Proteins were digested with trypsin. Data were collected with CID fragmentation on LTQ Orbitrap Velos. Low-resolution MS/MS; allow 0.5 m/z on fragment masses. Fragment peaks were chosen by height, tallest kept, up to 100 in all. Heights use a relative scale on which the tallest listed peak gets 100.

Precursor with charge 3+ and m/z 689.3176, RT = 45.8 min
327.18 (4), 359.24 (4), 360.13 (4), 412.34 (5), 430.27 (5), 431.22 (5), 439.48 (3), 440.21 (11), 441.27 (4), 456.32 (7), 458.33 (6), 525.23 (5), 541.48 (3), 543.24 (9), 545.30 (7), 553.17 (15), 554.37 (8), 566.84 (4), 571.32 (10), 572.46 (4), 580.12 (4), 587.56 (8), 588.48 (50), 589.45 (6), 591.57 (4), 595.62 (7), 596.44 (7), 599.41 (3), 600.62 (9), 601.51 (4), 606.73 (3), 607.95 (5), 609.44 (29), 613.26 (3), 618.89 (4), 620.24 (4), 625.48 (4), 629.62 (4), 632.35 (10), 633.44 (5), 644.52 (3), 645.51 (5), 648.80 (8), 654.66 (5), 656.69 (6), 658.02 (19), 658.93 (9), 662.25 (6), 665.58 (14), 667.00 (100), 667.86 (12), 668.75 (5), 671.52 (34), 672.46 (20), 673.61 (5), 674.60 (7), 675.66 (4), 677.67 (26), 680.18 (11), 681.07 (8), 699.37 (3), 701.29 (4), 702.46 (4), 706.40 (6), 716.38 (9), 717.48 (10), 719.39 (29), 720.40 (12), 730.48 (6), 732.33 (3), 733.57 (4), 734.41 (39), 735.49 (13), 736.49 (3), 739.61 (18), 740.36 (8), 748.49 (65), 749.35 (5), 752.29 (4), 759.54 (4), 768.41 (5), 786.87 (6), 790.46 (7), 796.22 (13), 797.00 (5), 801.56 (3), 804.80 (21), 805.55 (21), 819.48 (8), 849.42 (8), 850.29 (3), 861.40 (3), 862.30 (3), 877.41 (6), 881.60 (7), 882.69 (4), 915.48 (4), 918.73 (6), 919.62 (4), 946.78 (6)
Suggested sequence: ETNLLYDPNESASSNQQR
Reliability: 0.99
Modified residues: none; Elemental formula: C84H132N26O35; Theoretical neutral mass: 2064.9348 Da; Matched intensity: 41%; Bonds covered: 9 of 17; Observed mass: 2064.931 Da
Assignments: 667.00 y12++ | 748.49 y13++ | 734.41 b6 | 609.44 y11++ | 719.39 y6 | 804.80 y14++ | 665.58 b12-H2O++ | 735.49 b6 13C | 720.40 y6 13C | 440.21 b4-H2O | 632.35 y5 | 571.32 b5 | 716.38 b6-H2O | 849.42 b7 | 545.30 y4 | 790.46 y7 | 877.41 y8 | 458.33 b4 | 633.44 y5 13C | 572.46 b5 13C | 850.29 b7 13C